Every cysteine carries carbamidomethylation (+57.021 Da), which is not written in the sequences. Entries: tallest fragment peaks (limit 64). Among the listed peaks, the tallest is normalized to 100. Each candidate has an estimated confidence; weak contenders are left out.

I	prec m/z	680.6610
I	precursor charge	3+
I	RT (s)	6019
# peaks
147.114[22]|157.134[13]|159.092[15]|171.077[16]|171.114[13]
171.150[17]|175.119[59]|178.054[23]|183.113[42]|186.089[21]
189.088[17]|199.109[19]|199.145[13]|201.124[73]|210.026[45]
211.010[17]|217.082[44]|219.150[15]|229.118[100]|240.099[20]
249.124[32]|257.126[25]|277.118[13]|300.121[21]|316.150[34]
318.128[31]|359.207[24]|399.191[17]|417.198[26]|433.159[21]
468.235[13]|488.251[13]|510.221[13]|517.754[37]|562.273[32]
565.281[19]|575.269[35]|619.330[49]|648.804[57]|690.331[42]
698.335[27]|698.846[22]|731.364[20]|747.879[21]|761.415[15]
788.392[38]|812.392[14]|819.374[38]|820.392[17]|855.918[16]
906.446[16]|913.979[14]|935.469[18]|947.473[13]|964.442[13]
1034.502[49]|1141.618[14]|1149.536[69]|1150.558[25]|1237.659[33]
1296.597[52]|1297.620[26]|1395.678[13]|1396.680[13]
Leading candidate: LDTSEVVFN[Deamidated]SKEQGSWGR - 99%
Modified residues: deamidation on N9; Molecular formula: C88H134N24O32; Calculated monoisotopic mass: 2038.9596 Da; Precursor error: +0.8 ppm; Bonds covered: 13 of 17; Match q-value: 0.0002; Taxon: Homo sapiens; Measured neutral mass: 2038.961 Da; Order not fixed by the main ion series: L1-D2, G14-G17
Peaks accounted for: 159.092 imm. W; 171.077 internal TS-H2O; 171.150 internal VV-CO; 175.119 y1; 186.089 internal QG; 189.088 internal TS; 199.145 internal VV; 201.124 a2; 217.082 internal DT; 229.118 b2; 300.121 internal TSE-H2O; 316.150 internal SEV; 318.128 internal TSE; 399.191 b4-H2O; 417.198 b4; 433.159 internal DTSE; 517.754 y9(2+); 562.273 y5; 575.269 y10(2+); 648.804 y11(2+); 690.331 y6; 698.335 y12(2+); 747.879 y13(2+); 812.392 y14(2+); 819.374 y7; 855.918 y15(2+); 947.473 y8; 1034.502 y9; 1149.536 y10; 1296.597 y11; 1395.678 y12; 1396.680 y12 13C

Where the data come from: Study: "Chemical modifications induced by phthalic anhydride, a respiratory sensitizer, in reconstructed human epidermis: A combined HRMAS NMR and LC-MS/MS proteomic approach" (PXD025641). Species: Homo sapiens. Conditions of this sample: material: reconstructed human epidermis; treatment: phthalic anhydride (13C). Digestion was done with trypsin. The experiment used Q Exactive HF as its mass spectrometer.